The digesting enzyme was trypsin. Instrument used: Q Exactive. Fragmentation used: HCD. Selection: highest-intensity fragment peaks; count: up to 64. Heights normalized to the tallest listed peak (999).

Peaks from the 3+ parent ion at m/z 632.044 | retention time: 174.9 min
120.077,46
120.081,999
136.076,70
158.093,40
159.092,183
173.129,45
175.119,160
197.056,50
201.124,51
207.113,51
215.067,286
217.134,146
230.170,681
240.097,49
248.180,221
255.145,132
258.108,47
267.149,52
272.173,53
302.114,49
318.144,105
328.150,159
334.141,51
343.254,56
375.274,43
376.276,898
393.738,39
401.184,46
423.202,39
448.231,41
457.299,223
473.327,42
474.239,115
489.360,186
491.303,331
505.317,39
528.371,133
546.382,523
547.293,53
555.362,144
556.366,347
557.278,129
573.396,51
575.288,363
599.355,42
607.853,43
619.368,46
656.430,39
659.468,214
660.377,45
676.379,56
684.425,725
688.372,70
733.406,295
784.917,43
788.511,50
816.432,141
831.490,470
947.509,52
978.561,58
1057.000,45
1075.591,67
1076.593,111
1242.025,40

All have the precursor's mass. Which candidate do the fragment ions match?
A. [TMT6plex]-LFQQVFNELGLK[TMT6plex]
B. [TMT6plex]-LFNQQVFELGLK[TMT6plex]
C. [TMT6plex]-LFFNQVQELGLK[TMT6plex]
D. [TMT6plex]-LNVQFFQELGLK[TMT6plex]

(D)
Matched b and y fragment ions: 6 for A, 6 for B, 7 for C and 11 for D.

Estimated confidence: near certain
Peaks accounted for: {"y1": 376.276, "y2": 489.360, "y3": 546.382, "y4": 659.468, "y5": 788.511, "b1": 343.254, "b2": 457.299, "b3": 556.366, "b4": 684.425, "b5": 831.490, "b6": 978.561, "a3": 528.371, "a4": 656.430, "internal QE-H2O": 240.097, "internal QE": 258.108, "internal QFF": 423.202, "Imm-F": 120.081, "cleaved tag": 230.170}